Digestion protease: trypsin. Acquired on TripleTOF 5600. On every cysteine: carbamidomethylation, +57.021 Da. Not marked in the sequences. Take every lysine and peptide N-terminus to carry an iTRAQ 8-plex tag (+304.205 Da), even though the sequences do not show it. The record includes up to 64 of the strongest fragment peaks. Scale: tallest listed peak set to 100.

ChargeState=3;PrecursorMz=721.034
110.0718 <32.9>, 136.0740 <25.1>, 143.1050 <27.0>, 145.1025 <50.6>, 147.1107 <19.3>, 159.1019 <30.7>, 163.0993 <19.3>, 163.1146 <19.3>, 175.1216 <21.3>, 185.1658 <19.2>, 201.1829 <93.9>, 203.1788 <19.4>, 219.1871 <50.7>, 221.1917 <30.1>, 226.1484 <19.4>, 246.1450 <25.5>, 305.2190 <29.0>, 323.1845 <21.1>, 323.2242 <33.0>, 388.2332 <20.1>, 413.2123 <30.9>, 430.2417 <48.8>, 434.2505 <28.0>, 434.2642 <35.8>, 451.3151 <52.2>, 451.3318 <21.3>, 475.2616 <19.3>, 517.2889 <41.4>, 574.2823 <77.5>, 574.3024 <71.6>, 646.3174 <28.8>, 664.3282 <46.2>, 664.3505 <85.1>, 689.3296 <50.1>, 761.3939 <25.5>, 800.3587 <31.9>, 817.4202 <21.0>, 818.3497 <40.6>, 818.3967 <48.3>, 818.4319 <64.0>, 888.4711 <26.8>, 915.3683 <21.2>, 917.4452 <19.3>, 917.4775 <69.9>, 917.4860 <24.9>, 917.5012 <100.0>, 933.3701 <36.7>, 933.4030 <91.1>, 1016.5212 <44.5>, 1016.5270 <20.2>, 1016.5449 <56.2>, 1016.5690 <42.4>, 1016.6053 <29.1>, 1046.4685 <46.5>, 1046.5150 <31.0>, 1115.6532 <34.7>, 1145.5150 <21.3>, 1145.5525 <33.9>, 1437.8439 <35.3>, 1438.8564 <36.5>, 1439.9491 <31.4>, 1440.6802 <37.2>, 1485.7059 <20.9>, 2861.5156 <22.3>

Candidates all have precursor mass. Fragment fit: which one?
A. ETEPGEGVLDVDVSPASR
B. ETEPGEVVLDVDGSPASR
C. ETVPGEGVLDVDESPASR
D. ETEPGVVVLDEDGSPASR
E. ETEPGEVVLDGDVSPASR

D, namely ETEPGVVVLDEDGSPASR. b and y ion matches: 6 for A, 9 for B, 5 for C, 14 for D and 7 for E.

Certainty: 99%
Fragment ions: 175.1216 (y1) | 430.2417 (y4) | 574.3024 (y6) | 689.3296 (y7) | 818.3497 (y8) | 933.4030 (y9) | 1046.4685 (y10) | 1145.5525 (y11) | 434.2505 (b1) | 664.3505 (b3) | 761.3939 (b4) | 818.4319 (b5) | 917.4860 (b6) | 1016.5449 (b7) | 413.2123 (y4-NH3) | 800.3587 (y8-H2O) | 915.3683 (y9-H2O) | 517.2889 (b2-H2O)